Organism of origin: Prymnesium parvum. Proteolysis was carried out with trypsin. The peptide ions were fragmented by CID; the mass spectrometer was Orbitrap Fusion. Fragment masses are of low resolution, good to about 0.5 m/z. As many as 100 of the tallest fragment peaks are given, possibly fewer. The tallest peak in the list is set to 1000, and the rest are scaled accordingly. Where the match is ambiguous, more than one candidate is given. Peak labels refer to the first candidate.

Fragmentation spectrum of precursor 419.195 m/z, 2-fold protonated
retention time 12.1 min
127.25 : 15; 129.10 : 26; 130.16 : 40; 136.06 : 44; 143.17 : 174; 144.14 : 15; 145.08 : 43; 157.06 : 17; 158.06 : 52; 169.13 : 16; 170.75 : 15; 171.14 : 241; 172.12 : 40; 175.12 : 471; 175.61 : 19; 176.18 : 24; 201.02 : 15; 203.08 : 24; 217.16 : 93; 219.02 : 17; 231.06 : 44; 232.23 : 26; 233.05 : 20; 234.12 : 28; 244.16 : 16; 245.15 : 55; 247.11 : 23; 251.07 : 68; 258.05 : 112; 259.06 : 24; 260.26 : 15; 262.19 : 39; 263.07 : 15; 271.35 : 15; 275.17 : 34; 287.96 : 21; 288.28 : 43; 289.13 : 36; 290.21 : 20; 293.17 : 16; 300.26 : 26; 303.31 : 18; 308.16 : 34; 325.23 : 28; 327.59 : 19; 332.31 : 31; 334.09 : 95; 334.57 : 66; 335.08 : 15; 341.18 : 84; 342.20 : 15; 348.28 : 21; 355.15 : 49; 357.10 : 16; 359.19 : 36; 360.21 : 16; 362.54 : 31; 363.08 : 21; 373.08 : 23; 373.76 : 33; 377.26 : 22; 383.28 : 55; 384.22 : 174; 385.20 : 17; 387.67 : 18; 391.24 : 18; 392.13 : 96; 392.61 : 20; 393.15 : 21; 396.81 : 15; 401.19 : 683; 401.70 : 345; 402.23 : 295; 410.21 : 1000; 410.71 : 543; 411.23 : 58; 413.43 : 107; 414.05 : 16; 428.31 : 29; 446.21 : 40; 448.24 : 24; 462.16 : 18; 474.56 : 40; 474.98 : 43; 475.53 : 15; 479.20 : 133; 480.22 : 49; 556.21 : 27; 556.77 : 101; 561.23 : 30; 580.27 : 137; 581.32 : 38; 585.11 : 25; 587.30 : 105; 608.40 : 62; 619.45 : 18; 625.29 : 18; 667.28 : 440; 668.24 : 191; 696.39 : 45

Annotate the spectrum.
| m/z | ion |
|---|---|
| 143.17 | a2 |
| 158.06 | y1-NH3 |
| 171.14 | b2 |
| 175.12 | y1 |
| 258.05 | b3 |
| 334.09 | y6²⁺ |
| 341.18 | b4-H2O |
| 359.19 | b4 |
| 392.13 | y3 |
| 410.21 | precursor-H2O²⁺ |
| 428.31 | b5-H2O |
| 446.21 | b5 |
| 479.20 | y4 |
| 480.22 | y4 13C |
| 580.27 | y5 |
| 581.32 | y5 13C |
| 667.28 | y6 |
| 668.24 | y6 13C |

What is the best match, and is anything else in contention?
GLSTSC(cam)GR
Conf.: almost certain

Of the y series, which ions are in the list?
y1, y3, y4, y5 and y6.